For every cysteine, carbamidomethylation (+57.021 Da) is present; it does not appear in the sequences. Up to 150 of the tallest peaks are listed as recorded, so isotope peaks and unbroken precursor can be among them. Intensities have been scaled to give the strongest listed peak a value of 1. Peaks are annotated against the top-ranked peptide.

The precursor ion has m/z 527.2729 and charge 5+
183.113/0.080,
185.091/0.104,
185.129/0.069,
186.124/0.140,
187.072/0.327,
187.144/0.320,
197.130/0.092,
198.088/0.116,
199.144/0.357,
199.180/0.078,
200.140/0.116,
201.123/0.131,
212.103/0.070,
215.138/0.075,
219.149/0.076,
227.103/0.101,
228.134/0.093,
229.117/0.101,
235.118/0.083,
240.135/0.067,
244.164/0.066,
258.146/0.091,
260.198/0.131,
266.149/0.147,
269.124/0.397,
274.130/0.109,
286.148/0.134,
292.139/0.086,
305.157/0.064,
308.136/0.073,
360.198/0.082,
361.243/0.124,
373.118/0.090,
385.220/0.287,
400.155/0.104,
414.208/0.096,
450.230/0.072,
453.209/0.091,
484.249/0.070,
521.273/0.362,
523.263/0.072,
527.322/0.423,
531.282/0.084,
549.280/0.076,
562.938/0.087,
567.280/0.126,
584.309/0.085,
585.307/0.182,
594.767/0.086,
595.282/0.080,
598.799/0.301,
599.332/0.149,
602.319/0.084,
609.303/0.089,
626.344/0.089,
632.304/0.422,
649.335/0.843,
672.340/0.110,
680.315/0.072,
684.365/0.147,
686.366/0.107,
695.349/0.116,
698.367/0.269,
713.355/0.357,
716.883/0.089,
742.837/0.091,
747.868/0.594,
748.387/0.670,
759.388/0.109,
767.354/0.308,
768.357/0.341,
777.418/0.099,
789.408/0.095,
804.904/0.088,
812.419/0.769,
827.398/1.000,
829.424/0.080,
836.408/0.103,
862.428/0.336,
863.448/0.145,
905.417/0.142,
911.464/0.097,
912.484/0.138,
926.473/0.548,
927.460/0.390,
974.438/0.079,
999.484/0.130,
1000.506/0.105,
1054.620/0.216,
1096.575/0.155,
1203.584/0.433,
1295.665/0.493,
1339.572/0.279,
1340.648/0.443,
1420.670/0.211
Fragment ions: 199.144 b2, 260.198 y2, 292.139 int(GPH), 361.243 y3, 385.220 int(VER), 484.249 int(ERPT), 521.273 y4, 632.304 y5-NH3, 649.335 y5, 747.868 y13++, 748.387 y6, 829.424 b22+++, 862.428 y7, 999.484 y8, 1203.584 y10, 1340.648 y11, 1420.670 y12-NH3
Putative IDs:
1. VVERPTTQNLGPHGFHNVQCTIK (99%)
Molecular formula: C114H182N36O34S | Calculated monoisotopic mass: 2631.3340 Da | Backbone bonds with an ion: 12 of 22 | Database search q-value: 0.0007 | Neutral mass: 2631.328 Da | Order taken from the database: E3-L10, G11-P12, G14-F15

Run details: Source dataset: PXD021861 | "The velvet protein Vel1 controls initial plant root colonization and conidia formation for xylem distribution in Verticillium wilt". Sample origin: Verticillium dahliae JR2. The study characterises the four velvet proteins of the plant-pathogenic fungus Verticillium dahliae (Vel1, Vel2, Vel3, Vos1) in development, secondary metabolism and tomato infection. For the proteomics part, GFP-tagged velvet proteins were affinity-purified from vegetative mycelium with GFP-Trap beads and compared with free GFP and wild-type controls to find interaction partners. Recorded for this sample: strain: JR2; material: mycelium; medium: potato dextrose medium; time: 72 h growth; extract: GFP-Trap affinity pull-down. The sample was digested using trypsin. The mass spectrometer was Q Exactive HF. Fragments with a clear isotope pattern were recalculated as singly charged ions.